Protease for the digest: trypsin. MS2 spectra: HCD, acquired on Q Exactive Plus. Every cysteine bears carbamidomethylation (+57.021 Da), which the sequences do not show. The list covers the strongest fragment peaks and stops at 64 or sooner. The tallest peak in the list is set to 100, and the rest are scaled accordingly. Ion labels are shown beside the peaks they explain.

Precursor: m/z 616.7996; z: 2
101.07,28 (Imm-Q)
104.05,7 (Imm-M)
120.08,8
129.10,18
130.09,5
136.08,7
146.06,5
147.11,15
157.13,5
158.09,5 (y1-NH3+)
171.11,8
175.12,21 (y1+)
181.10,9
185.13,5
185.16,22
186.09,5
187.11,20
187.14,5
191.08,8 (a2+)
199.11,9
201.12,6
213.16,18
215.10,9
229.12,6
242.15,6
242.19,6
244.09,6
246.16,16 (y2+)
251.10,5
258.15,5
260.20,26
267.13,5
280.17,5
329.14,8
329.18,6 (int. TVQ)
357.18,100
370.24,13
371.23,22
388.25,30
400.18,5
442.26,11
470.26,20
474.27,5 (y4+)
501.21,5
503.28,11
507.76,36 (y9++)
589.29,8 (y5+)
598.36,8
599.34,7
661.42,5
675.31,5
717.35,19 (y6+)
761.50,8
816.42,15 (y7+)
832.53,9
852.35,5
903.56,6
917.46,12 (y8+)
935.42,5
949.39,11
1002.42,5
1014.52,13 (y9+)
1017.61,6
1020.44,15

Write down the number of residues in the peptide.
11 residues in total.

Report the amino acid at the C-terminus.
Arginine (R).

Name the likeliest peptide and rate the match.
MSPTVQDVEAR
ID confidence: 99%
Alternative assignments: none

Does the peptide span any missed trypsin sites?
No missed cleavages.